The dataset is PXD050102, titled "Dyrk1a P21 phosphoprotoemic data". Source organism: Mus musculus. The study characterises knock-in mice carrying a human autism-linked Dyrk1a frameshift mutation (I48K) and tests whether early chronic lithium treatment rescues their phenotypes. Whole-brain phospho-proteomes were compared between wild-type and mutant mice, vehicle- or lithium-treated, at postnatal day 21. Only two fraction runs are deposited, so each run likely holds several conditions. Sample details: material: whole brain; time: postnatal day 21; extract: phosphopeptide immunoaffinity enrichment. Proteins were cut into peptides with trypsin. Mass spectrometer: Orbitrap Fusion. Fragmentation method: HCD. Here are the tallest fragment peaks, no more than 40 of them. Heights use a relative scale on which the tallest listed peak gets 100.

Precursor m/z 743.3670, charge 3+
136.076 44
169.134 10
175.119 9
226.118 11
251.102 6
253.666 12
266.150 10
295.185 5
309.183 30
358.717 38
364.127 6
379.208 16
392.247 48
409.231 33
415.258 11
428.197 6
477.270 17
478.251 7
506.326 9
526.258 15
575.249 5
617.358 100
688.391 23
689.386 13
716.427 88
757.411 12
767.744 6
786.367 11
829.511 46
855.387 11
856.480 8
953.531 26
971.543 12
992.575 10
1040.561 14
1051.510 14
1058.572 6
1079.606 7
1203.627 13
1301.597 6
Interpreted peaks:
m/z 136.08: imm. Y
m/z 175.12: y1
m/z 226.12: internal-PQ
m/z 251.10: internal-YS
m/z 364.13: internal-PVS[+79.9663]
m/z 392.25: b1
m/z 409.23: y3
m/z 428.20: y7-H3PO4^2+
m/z 478.25: y4-H3PO4
m/z 526.26: y9-H3PO4^2+
m/z 575.25: y9^2+
m/z 617.36: b3
m/z 688.39: y6-H3PO4
m/z 716.43: b4
m/z 786.37: y6
m/z 829.51: b5
m/z 855.39: y7-H3PO4
m/z 992.58: b6
m/z 1051.51: y9-H3PO4
m/z 1079.61: b7
m/z 1301.60: y11-H3PO4
Top candidate: [+304.2071]-SPQVLYSPVS[+79.9663]PLS[+79.9663]PHR
Probability correct: 99%
Molecular formula: C88[13C]7H153N23[15N]2O32P2 | Precursor error: +1.2 ppm | Matched intensity: 66% | Backbone bonds with an ion: 9 of 15 | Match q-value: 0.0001 | Neutral mass: 2227.079 Da | Order not shown by the fragments: P2-Q3, P8-S10, P11-S13, P14-H15